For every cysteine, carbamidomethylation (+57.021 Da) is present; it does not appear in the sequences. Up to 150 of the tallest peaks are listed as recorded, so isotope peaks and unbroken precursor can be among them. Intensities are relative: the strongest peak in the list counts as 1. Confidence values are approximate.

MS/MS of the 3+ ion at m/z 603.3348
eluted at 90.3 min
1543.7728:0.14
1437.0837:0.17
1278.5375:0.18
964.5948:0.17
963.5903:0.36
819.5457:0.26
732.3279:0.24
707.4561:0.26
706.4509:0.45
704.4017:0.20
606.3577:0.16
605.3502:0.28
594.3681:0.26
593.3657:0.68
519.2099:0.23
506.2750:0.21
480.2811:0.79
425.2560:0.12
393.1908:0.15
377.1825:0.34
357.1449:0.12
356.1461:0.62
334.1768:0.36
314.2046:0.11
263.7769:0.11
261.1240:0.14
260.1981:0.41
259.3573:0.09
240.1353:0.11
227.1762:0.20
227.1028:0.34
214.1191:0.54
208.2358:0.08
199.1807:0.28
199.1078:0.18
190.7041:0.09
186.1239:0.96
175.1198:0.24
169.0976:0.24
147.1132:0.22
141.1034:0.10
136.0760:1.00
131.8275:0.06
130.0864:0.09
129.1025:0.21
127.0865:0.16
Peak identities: 147.1132 y1; 260.1981 y2; 480.2811 y4; 593.3657 y5; 706.4509 y6; 963.5903 y9; 214.1191 b2; 377.1825 b3; 732.3279 b6; 129.1025 y1-H2O; 130.0864 y1-NH3; 186.1239 a2; 199.1078 int. PE-CO; 199.1807 int. LI-CO; 227.1028 int. PE; 227.1762 int. LI; 261.1240 int. YP; 334.1768 int. IGY; 356.1461 int. PEE; 519.2099 int. YPEE; 136.0760 imm Y; 594.3681 y5 M+1; 707.4561 y6 M+1; 964.5948 y9 M+1
Call: NVYPEEIGSLIIGYLK
Probability correct: 99%
Modifications: none
Calculated mass: 1806.9768 Da
Precursor error: +3.2 ppm
Intensity explained: 73%
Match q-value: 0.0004
Neutral mass: 1806.983 Da
Order not fixed by the main ion series: N1-V2, P4-E6, G8-L10, G13-Y14

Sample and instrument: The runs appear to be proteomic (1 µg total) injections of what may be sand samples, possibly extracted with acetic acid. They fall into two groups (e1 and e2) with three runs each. The digestion used trypsin. Which fragmentation method? HCD.